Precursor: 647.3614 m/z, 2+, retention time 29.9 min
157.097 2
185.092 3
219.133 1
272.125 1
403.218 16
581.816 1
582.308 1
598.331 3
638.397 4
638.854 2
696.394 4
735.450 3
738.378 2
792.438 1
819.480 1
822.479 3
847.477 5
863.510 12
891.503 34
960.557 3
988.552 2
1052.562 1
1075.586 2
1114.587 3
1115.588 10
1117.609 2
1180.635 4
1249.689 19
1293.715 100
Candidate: TPRDKPPVPSSL - 99%
PTMs: none | Calculated monoisotopic mass: 1292.7089 Da | Bond coverage: 6 of 11 | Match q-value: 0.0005 | Taxon: Homo sapiens | Measured neutral mass: 1292.708 Da | Stretches of unproven order: T1-K5
Peaks accounted for: 219.133: y2, 272.125: int PSS, 403.218: y4, 581.816: b11^2+, 598.331: b5, 638.854: precursor-NH3^2+, 696.394: y7, 792.438: b7, 863.510: a8, 891.503: b8, 960.557: a9, 988.552: b9, 1075.586: b10, 1293.715: precursor

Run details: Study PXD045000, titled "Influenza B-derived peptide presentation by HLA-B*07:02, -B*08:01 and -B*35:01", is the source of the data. The sample under study is from Homo sapiens. The sample: strain: C1R.B*07:02; material: B-lymphoblastoid cells; genotype: transfected with HLA-B*07:02; treatment: uninfected; extract: HLA class I peptides immunopurified with W6/32 antibody; fraction: pool 3. Peptides analyzed as is, no protease digest. The mass spectrometer was Q Exactive.